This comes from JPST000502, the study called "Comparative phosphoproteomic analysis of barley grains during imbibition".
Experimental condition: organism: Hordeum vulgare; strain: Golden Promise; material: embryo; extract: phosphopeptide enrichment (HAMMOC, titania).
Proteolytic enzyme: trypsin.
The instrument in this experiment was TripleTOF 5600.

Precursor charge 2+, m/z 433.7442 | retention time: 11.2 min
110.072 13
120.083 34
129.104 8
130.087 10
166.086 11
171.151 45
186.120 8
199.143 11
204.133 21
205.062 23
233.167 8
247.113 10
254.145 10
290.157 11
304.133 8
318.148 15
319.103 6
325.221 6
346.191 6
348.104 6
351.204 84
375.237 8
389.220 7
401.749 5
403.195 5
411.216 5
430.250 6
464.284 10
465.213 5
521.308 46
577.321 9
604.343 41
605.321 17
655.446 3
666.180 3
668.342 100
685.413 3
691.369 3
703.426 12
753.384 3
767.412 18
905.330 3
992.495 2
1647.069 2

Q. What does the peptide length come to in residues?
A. Residues: 8.

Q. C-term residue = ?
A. Lysine [K].

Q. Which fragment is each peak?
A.
imm F 120.083
y1-NH3 130.087
a2 171.151
b2 199.143
y2 204.133
internal-M[Oxidation]G 205.062
internal-VM[Oxidation]G 304.133
internal-M[Oxidation]GL 318.148
y3 351.204
b4 403.195
y4 464.284
internal-M[Oxidation]GLF 465.213
y5 521.308
y6-CH4SO 604.343
y6 668.342
y7 767.412

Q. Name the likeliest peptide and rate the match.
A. VVM[Oxidation]GLFGK - 0.99